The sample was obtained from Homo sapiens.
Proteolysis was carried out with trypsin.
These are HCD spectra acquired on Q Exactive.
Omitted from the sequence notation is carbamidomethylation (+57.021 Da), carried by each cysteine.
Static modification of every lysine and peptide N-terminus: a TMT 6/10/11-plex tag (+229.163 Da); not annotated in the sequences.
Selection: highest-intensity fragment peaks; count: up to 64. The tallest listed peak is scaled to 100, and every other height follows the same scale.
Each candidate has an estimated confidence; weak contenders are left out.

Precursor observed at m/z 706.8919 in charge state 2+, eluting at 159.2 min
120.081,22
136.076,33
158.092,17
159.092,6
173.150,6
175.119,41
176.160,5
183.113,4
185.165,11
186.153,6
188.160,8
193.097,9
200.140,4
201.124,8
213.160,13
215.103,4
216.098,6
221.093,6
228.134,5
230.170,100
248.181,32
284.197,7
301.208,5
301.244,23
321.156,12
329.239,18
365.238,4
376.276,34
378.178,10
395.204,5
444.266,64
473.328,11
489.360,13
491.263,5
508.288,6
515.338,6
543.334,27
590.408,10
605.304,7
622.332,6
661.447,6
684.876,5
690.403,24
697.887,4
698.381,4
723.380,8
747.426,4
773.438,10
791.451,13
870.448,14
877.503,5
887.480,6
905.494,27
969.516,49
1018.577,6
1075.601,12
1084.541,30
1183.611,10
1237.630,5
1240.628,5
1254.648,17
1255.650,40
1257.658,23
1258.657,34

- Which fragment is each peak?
  - Imm-F, 120.081
- Imm-Y, 136.076
- y_1-NH3, 158.092
- y_1, 175.119
- internal GY-CO, 193.097
- internal NL-CO, 200.140
- internal DV, 215.103
- internal TN, 216.098
- internal GY, 221.093
- internal NL, 228.134
- tag ion, 230.170
- a_1, 301.244
- y_2-NH3, 321.156
- b_1, 329.239
- y_3-NH3, 378.178
- y_3, 395.204
- b_2, 444.266
- y_4-NH3, 491.263
- y_4, 508.288
- a_3, 515.338
- b_3, 543.334
- y_5-NH3, 605.304
- y_5, 622.332
- b_4, 690.403
- precursor-H2O²⁺, 697.887
- precursor-NH3²⁺, 698.381
- y_6, 723.380
- b_5-H2O, 773.438
- b_5, 791.451
- y_7, 870.448
- a_6, 877.503
- b_6-H2O, 887.480
- b_6, 905.494
- y_8, 969.516
- b_7, 1018.577
- b_8, 1075.601
- y_9, 1084.541

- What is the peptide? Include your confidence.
  VDVFTNLGYR
Chance of being right: 0.99
Alternatives: nothing close

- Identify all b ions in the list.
  b1, b2, b3, b4, b5, b6, b7 and b8.

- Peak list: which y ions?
  y1, y3, y4, y5, y6, y7, y8 and y9.

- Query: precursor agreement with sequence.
  Since the calculated m/z is 706.8904, the error works out to +2.1 ppm.

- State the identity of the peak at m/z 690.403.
  The peak at m/z 690.403 is the ion b_4, which here means the first 4 residues (VDVF), charge 1+.